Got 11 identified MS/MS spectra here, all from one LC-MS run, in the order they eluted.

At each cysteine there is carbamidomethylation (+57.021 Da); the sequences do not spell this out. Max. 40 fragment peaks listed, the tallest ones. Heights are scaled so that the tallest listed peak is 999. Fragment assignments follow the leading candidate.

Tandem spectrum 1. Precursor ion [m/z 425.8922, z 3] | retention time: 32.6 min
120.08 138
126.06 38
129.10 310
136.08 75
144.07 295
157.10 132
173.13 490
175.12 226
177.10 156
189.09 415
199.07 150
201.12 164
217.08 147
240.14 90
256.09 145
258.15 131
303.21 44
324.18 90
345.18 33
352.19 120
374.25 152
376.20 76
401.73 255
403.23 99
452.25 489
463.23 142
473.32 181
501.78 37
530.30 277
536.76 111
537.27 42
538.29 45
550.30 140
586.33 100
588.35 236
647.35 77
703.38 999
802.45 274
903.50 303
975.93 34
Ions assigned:
- 175.12: y1 +R
- 303.21: y2 +K
- 374.25: y3 +A
- 473.32: y4 +V
- 588.35: y5 +D
- 703.38: y6 +D
- 352.19: y6++
- 802.45: y7 +V
- 401.73: y7++
- 903.50: y8 +T
- 452.25: y8++
- 501.78: y9++ +V
- 530.30: y10++ +G
- 217.08: b2 +DT
- 199.07: b2-H2O
- 256.09: b3-H2O
- 189.09: a2
- 129.10: internal-GV-CO
- 157.10: internal-GV
- 173.13: internal-VT-CO
- 201.12: internal-VT
- 240.14: internal-TGV-H2O
- 258.15: internal-TGV
Match: DTGVTVDDVAKR
Confidence: very likely
Close rivals: nothing close
Modifications: none
Elemental formula: C52H90N16O21
Monoisotopic mass: 1274.6466 Da

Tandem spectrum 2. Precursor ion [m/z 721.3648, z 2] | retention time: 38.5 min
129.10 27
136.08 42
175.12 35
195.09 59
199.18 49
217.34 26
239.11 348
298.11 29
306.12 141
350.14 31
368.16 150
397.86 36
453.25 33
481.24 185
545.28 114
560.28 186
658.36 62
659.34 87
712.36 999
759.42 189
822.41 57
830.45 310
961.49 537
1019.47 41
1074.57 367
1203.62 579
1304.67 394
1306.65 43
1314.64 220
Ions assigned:
- 175.12: y1 +R
- 545.28: y4 +NQQ
- 658.36: y5 +I
- 759.42: y6 +T
- 830.45: y7 +A
- 961.49: y8 +M
- 1074.57: y9 +I
- 1203.62: y10 +E
- 1304.67: y11 +T
- 239.11: b2 +HT
- 368.16: b3 +E
- 481.24: b4 +I
- 350.14: b3-H2O
- 453.25: a4
- 712.36: parent-H2O++
Match: HTEIMATINQQR
Confidence: near certain
Close rivals: nothing close
Modifications: none
Elemental formula: C59H100N20O20S
Monoisotopic mass: 1440.7143 Da

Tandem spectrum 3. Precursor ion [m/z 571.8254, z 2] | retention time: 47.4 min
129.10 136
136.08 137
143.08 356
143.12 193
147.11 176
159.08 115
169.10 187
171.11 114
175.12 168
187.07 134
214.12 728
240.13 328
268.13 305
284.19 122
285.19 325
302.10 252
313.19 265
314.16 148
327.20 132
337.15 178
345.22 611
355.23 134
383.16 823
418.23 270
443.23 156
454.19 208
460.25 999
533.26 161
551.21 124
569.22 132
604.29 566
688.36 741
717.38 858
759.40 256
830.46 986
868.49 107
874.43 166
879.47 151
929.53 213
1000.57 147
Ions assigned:
- 147.11: y1 +K
- 418.23: y4 +AAE
- 533.26: y5 +D
- 604.29: y6 +A
- 717.38: y7 +L
- 830.46: y8 +L
- 929.53: y9 +V
- 1000.57: y10 +A
- 143.08: b2 +AA
- 214.12: b3 +A
- 313.19: b4 +V
- 129.10: y1-H2O
- 285.19: a4
- 355.23: internal-AAVL
Match: AAAVLLADAAEK
Confidence: near certain
Close rivals: nothing close
Modifications: none
Elemental formula: C50H87N13O17
Monoisotopic mass: 1141.6343 Da

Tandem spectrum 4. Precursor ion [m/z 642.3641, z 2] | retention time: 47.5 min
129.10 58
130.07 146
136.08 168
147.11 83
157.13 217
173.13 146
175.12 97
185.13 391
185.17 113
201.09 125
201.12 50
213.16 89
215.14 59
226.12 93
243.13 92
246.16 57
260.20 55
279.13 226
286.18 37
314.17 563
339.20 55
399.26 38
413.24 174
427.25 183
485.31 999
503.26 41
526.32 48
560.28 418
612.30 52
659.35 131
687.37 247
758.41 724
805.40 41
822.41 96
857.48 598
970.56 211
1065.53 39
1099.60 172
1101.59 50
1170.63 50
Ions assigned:
- 147.11: y1 +K
- 260.20: y2 +I
- 485.31: y4 +PQ
- 687.37: y6 +SD
- 758.41: y7 +A
- 857.48: y8 +V
- 970.56: y9 +L
- 1099.60: y10 +E
- 1170.63: y11 +A
- 185.13: b2 +IA
- 314.17: b3 +E
- 427.25: b4 +L
- 526.32: b5 +V
- 129.10: y1-H2O
- 157.13: a2
- 286.18: a3
- 399.26: a4
- 185.17: internal-LV-CO
- 201.09: internal-AE
- 213.16: internal-LV
- 215.14: internal-EL-CO
- 226.12: internal-PQ
- 243.13: internal-EL
- 339.20: internal-PQI
- 413.24: internal-AELV
Match: IAELVASDPQIK
Confidence: near certain
Close rivals: nothing close
Modifications: none
Elemental formula: C57H98N14O19
Monoisotopic mass: 1282.7133 Da

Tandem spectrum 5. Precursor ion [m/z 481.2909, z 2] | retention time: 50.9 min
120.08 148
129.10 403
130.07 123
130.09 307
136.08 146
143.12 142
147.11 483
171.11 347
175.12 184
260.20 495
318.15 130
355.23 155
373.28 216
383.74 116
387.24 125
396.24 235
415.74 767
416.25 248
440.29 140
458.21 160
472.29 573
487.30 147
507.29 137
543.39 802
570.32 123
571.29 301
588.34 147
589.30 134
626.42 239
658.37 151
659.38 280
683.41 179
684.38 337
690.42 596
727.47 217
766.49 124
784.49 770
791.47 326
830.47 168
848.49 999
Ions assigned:
- 147.11: y1 +K
- 260.20: y2 +L
- 373.28: y3 +I
- 543.39: y5 +GL
- 690.42: y6 +M[Oxidation]
- 791.47: y7 +T
- 396.24: y7++
- 848.49: y8 +G
- 171.11: b2 +LG
- 589.30: b6
- 129.10: y1-H2O
- 130.09: y1-NH3
- 626.42: y6-CH4SO
- 727.47: y7-CH4SO
- 387.24: y7-H2O++
- 784.49: y8-CH4SO
- 830.47: y8-H2O
- 415.74: y8-H2O++
- 458.21: b5-H2O
- 571.29: b6-H2O
- 684.38: b7-H2O
- 143.12: a2
- 472.29: parent-H2O++
- 318.15: internal-M[Oxidation]GL
Match: LGTM[Oxidation]GLILK
Confidence: near certain
Close rivals: nothing close
Modifications: oxidation on M4
Elemental formula: C43H80N10O12S
Monoisotopic mass: 960.5678 Da

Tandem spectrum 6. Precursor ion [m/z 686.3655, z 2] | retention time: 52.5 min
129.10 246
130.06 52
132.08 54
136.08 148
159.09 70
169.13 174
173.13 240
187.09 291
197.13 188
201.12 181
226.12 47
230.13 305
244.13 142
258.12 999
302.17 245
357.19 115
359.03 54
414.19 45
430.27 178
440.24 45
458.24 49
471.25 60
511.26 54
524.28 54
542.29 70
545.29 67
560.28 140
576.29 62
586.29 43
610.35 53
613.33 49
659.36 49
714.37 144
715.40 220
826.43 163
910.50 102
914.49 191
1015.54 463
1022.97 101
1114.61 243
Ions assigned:
- 302.17: y3 +PVS
- 430.27: y4 +K
- 545.29: y5 +D
- 715.40: y7 +GL
- 914.49: y9 +AQ
- 1015.54: y10 +T
- 1114.61: y11 +V
- 258.12: b2 +AW
- 357.19: b3 +V
- 458.24: b4 +T
- 826.43: y8-NH3
- 511.26: b5-H2O
- 230.13: a2
- 169.13: internal-PV-CO
- 173.13: internal-VT-CO
- 197.13: internal-PV
- 201.12: internal-VT
- 244.13: internal-DK
- 159.09: imm(W)
Match: AWVTAQGLDKPVS
Confidence: near certain
Close rivals: nothing close
Modifications: none
Elemental formula: C62H98N16O19
Monoisotopic mass: 1370.7194 Da

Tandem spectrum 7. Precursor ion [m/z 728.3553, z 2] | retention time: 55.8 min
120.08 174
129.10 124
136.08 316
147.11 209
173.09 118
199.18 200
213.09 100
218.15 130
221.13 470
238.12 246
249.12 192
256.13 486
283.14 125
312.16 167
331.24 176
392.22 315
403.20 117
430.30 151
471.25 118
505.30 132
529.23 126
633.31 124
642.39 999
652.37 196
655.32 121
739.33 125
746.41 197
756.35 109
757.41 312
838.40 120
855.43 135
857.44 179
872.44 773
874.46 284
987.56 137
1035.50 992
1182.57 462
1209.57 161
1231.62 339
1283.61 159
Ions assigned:
- 147.11: y1 +K
- 218.15: y2 +A
- 331.24: y3 +L
- 430.30: y4 +V
- 642.39: y6 +PD
- 757.41: y7 +D
- 872.44: y8 +D
- 1035.50: y9 +Y
- 1182.57: y10 +F
- 1283.61: y11 +T
- 173.09: b2 +AT
- 129.10: y1-H2O
- 633.31: y11-H2O++
- 256.13: b3-H2O
- 403.20: b4-H2O
- 213.09: internal-DP
- 221.13: internal-TF-CO
- 249.12: internal-TF
- 312.16: internal-PDV
- 120.08: imm(F)
- 136.08: imm(Y)
Match: ATTFYDDPDVLAK
Confidence: near certain
Close rivals: nothing close
Modifications: none
Elemental formula: C66H98N14O23
Monoisotopic mass: 1454.6929 Da

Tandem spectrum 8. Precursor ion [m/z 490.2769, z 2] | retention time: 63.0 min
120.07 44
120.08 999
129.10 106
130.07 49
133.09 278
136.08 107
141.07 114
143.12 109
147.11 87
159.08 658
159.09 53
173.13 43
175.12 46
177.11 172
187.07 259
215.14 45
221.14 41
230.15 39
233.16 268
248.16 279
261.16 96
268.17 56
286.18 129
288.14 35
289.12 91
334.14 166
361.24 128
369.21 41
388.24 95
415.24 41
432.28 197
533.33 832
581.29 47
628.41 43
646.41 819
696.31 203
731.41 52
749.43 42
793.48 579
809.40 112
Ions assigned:
- 147.11: y1 +K
- 248.16: y2 +T
- 361.24: y3 +L
- 432.28: y4 +A
- 533.33: y5 +T
- 646.41: y6 +L
- 793.48: y7 +F
- 187.07: b2 +DA
- 334.14: b3 +F
- 129.10: y1-H2O
- 230.15: y2-H2O
- 628.41: y6-H2O
- 388.24: y7-H2O++
- 159.08: a2
- 215.14: internal-LT
- 233.16: internal-FL-CO
- 261.16: internal-FL
- 268.17: internal-LTA-H2O
- 286.18: internal-LTA
- 120.08: imm(F)
Match: DAFLTALTK
Confidence: near certain
Close rivals: nothing close
Modifications: none
Elemental formula: C45H74N10O14
Monoisotopic mass: 978.5386 Da

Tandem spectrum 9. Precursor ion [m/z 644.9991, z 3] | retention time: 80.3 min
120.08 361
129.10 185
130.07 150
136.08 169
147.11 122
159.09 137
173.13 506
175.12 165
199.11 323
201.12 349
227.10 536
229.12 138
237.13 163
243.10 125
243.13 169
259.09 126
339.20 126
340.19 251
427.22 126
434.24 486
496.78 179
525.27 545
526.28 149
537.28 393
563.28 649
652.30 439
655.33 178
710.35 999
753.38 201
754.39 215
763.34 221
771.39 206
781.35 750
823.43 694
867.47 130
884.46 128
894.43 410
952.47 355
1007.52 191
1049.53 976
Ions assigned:
- 175.12: y1 +R
- 434.24: y4 +SAT
- 563.28: y5 +E
- 710.35: y6 +F
- 823.43: y7 +L
- 952.47: y8 +E
- 1049.53: y9 +P
- 525.27: y9++
- 771.39: b7
- 753.38: b7-H2O
- 199.11: internal-PE-CO
- 227.10: internal-PE
- 243.13: internal-IE
- 259.09: internal-EE
- 340.19: internal-EIP
- 120.08: imm(F)
Match: VAQTIEEIPELFESATR
Confidence: near certain
Close rivals: nothing close
Modifications: none
Elemental formula: C85H137N21O30
Monoisotopic mass: 1931.9840 Da

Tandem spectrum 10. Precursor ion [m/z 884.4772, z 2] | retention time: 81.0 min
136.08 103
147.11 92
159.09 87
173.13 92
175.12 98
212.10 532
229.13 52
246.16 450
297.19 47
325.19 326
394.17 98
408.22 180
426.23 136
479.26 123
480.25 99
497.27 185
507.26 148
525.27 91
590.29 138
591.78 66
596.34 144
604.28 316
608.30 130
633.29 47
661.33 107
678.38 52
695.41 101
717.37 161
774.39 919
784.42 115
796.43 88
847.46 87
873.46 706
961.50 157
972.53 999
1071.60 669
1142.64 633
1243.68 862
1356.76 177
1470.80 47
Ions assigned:
- 175.12: y1 +R
- 246.16: y2 +A
- 604.28: y5 +GWD
- 717.37: y6 +L
- 774.39: y7 +G
- 873.46: y8 +V
- 972.53: y9 +V
- 1071.60: y10 +V
- 1142.64: y11 +A
- 1243.68: y12 +T
- 1356.76: y13 +L
- 1470.80: y14 +N
- 525.27: b5
- 796.43: b8 +TAV
- 229.13: y2-NH3
- 394.17: b4-H2O
- 507.26: b5-H2O
- 608.30: b6-H2O
- 497.27: a5
- 212.10: internal-PN
- 325.19: internal-PNL
- 426.23: internal-PNLT
- 596.34: internal-PNLTAV
- 159.09: imm(W)
Match: EAPNLTAVVVGLGWDAR
Confidence: near certain
Close rivals: nothing close
Modifications: none
Elemental formula: C79H126N22O24
Monoisotopic mass: 1766.9315 Da

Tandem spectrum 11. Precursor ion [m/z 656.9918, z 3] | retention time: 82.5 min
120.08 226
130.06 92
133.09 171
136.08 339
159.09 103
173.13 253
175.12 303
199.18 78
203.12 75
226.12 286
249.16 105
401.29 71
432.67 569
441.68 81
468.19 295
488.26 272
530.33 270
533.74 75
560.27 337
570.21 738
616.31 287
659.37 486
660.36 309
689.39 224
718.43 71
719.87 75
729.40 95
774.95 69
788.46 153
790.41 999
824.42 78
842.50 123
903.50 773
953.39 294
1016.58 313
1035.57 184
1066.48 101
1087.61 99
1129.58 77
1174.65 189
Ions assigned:
- 175.12: y1 +R
- 401.29: y3 +IL
- 530.33: y4 +E
- 659.37: y5 +E
- 790.41: y6 +M
- 903.50: y7 +L
- 1016.58: y8 +L
- 1087.61: y9 +A
- 1174.65: y10 +S
- 570.21: b5
- 441.68: b8++ +PQS
- 953.39: b9 +A
- 1066.48: b10 +L
- 533.74: b10++
- 432.67: b8-H2O++
- 468.19: b9-H2O++
- 226.12: internal-PQ
Match: HASNCPQSALLMEEILR
Confidence: near certain
Close rivals: nothing close
Modifications: only the fixed ones
Elemental formula: C82H137N25O27S2
Monoisotopic mass: 1967.9557 Da

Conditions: Digestion was done with trypsin. Fragmentation: HCD; instrument: Q Exactive.